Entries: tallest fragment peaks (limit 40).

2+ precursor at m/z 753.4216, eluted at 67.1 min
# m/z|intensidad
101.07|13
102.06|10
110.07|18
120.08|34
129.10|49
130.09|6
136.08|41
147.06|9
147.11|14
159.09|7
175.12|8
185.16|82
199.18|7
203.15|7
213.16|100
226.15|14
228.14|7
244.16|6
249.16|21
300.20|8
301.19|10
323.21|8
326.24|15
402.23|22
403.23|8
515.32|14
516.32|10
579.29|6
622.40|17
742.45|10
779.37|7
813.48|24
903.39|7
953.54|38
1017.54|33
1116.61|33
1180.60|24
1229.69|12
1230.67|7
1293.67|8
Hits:
1) VIIYGM(ox)ANLLTGPK | very high
Elemental formula: C69H116N16O19S | Monoisotopic mass: 1504.8323 Da | Mass error: -2.4 ppm | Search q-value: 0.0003 | Order not shown by the fragments: V1-I2, G5-M6, N8-L9
Ion assignments: [(213.16, "b2"), (185.16, "a2"), (129.10, "y1-H2O"), (136.08, "imm Y"), (953.54, "y10-CH4SO"), (1017.54, "y10"), (1116.61, "y11-CH4SO"), (1180.60, "y11"), (813.48, "y8"), (402.23, "y4"), (326.24, "b3"), (147.11, "y1"), (226.15, "y2-H2O"), (515.32, "y5"), (1229.69, "y12-CH4SO"), (301.19, "y3"), (742.45, "y7"), (1293.67, "y12"), (228.14, "NL internal"), (244.16, "y2"), (130.09, "y1-NH3")]

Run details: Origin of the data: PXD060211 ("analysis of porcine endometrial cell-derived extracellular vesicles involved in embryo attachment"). Species: Sus scrofa domesticus. Recorded for this sample: strain: primary endometrial cells; material: extracellular vesicles from cell culture medium; medium: DMEM without fetal bovine serum. The protein sample was treated with trypsin for digestion. MS/MS acquired on Q Exactive.